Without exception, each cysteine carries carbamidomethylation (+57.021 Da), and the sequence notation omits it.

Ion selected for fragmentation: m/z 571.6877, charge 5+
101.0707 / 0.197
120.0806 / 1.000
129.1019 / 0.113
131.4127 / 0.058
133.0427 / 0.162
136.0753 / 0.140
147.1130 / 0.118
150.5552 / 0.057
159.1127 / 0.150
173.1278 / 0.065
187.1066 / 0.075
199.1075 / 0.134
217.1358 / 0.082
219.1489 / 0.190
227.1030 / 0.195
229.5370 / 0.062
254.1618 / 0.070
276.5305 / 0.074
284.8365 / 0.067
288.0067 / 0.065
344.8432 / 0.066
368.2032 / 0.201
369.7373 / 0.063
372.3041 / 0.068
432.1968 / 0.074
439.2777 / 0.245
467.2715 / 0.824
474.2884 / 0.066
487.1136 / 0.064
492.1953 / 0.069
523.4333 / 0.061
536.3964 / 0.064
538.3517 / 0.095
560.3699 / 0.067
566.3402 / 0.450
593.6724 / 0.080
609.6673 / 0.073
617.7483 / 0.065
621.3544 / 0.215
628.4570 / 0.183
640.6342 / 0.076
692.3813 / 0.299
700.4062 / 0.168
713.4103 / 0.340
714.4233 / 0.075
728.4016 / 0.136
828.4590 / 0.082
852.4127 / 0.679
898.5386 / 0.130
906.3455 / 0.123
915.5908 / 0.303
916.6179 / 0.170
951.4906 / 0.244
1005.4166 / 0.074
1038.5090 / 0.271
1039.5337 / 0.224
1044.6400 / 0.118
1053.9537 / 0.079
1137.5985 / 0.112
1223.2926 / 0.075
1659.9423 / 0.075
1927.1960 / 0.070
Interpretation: PRNVVFVDM[Oxidation]GHSAYQVSVCAFNRGK
Est. probability: 0.99
Elemental formula: C124H192N38O36S2 | Mass error: +7.6 ppm | Protein match: Heat shock 70 kDa protein 4 (HSPA4, P34932) | Position in protein: 195-219 | Species: Homo sapiens | Precursor neutral mass: 2853.402 Da
What each peak is: imm F 120.0806; b4 467.2715; y7 852.4127; b5 566.3402; b6 713.4103; y6 692.3813; y9 1038.5090; a4 439.2777; y8 951.4906; y5 621.3544; b3 368.2032; imm Q 101.0707; imm C(cam) 133.0427; imm Y 136.0753; y1 147.1130; y1-18 129.1019; y10 1137.5985; y2-17 187.1066; b2 254.1618

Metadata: Biological source: Homo sapiens. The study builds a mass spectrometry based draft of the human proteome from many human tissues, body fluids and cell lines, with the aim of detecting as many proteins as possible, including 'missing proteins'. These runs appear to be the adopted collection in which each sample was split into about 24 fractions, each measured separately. Digested with trypsin. Fragmentation was done with HCD.